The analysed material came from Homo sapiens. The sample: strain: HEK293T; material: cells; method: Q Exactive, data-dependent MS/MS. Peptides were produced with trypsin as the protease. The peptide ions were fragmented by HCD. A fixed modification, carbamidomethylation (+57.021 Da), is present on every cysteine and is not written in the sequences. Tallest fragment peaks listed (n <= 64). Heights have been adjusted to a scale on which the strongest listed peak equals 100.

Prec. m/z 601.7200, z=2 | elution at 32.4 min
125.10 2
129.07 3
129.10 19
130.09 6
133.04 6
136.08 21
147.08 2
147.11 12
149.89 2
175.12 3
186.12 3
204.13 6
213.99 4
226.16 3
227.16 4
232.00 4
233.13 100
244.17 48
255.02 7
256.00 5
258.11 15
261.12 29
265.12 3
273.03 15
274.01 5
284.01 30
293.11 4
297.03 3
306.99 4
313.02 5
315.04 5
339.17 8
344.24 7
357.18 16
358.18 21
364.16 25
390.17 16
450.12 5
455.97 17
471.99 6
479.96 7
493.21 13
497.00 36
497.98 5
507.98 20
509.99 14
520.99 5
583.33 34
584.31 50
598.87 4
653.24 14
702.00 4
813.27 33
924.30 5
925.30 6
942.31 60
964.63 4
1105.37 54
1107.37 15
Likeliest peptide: PYECCECGK [0.80]; PYECCQ[Deamidated]CGK [0.10]
Peak assignments, assuming the first:
| m/z | ion |
|---|---|
| 129.10 | y1-H2O |
| 130.09 | y1-NH3 |
| 133.04 | immonium C(cam) |
| 136.08 | immonium Y |
| 147.11 | y1 |
| 186.12 | y2-H2O |
| 204.13 | y2 |
| 233.13 | a2 |
| 261.12 | b2 |
| 293.11 | int YE |
| 364.16 | y3 |
| 390.17 | b3 |
| 493.21 | y4 |
| 653.24 | y5 |
| 813.27 | y6 |
| 924.30 | y7-H2O |
| 942.31 | y7 |
| 1105.37 | y8 |